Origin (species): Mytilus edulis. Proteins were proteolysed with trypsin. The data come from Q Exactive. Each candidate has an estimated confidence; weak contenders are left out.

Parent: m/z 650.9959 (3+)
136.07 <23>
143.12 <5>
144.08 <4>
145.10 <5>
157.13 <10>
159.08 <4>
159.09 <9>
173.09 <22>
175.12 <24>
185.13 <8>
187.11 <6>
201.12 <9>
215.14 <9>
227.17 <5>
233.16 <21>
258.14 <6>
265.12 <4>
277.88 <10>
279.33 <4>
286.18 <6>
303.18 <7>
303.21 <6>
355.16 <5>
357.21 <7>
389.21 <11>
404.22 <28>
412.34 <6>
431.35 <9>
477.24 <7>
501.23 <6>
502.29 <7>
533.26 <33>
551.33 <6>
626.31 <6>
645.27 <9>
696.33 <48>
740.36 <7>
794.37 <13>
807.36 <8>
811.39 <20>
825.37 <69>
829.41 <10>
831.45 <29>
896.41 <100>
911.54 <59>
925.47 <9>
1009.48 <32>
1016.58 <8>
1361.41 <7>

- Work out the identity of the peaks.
  136.07 Y immonium
144.08 a2
157.13 LA-28 internal
159.08 GT internal
175.12 y1
185.13 LA internal
201.12 SL internal
227.17 LL internal
258.14 LGS internal
303.18 y2
404.22 y3
477.24 LAEY internal
501.23 b5
533.26 y4
696.33 y5
740.36 b8-18
807.36 y6-18
811.39 b9-18
825.37 y6
829.41 b9
896.41 y7
1009.48 y8

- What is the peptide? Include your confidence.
  NGTDLGSLALLAEYETQR
Reliability: 99%
Also possible: -

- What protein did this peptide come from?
  Ubiquinone biosynthesis monooxygenase COQ6, mitochondrial (MEDL_843, A0A8S3PNP3), residues 406 to 423.

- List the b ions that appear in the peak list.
  b5 and b9.

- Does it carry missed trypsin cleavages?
  Missed cleavages: none.

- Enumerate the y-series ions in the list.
  y1, y2, y3, y4, y5, y6, y7 and y8.